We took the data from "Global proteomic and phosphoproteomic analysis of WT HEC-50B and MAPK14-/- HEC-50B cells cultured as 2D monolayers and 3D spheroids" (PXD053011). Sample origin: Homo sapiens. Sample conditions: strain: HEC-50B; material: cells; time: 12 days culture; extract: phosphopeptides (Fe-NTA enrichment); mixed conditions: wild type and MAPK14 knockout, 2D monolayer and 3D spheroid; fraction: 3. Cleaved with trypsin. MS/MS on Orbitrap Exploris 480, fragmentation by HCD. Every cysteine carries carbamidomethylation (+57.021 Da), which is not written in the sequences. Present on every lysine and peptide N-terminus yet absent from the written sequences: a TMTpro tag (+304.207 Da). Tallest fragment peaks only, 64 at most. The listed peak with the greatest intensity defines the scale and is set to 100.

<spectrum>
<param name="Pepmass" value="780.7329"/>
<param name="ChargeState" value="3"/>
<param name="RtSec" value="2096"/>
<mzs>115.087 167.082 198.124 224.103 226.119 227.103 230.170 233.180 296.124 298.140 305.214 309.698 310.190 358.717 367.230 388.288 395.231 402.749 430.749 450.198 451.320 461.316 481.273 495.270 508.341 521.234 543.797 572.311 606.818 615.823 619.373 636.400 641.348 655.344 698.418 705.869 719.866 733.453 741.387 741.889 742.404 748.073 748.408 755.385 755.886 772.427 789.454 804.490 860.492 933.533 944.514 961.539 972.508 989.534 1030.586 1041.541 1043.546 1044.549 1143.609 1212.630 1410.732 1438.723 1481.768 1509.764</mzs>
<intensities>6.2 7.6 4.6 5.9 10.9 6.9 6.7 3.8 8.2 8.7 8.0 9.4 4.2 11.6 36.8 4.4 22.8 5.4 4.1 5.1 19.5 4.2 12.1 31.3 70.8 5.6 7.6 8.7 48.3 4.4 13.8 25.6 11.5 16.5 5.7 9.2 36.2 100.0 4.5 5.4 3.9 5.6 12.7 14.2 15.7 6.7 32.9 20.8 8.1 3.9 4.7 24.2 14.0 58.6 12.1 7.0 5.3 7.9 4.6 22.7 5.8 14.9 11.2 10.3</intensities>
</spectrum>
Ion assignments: 451.320 y1 +K; 508.341 y2 +G; 636.400 y3 +Q; 733.453 y4 +P; 367.230 y4^2+; 804.490 y5 +A; 402.749 y5^2+; 933.533 y6 +E; 1030.586 y7 +P; 461.316 b1 +R; 789.454 b4 +VND; 395.231 b4^2+; 860.492 b5 +A; 430.749 b5^2+; 989.534 b6 +E; 495.270 b6^2+; 543.797 b7^2+ +P; 1143.609 b8 +G; 572.311 b8^2+; 619.373 y3-NH3; 310.190 y3-NH3^2+; 358.717 y4-NH3^2+; 772.427 b4-NH3; 972.508 b6-NH3; 1212.630 b9-H3PO4; 606.818 b9-H3PO4^2+; 655.344 b10-H3PO4^2+; 1438.723 b11-H3PO4; 719.866 b11-H3PO4^2+; 1509.764 b12-H3PO4; 755.385 b12-H3PO4^2+; 961.539 a6; 748.073 precursor-H3PO4^3+; 198.124 internal PQ-CO; 226.119 internal PQ; 227.103 internal EP; 298.140 internal AEP; 305.214 intact tag; 748.408 precursor-H3PO4^3+ M+1; 755.886 b12-H3PO4^2+ M+1
Ranked matches:
* RVNDAEPGS(+79.97)PEAPQGK	99%
Mods: phosphorylation on S9 | Theoretical neutral mass: 2339.1768 Da | Explained intensity: 83% | Cleavages seen: 13 of 15 | Source protein: ATP-dependent RNA helicase DDX51 (DDX51, Q8N8A6) | Neutral mass: 2339.177 Da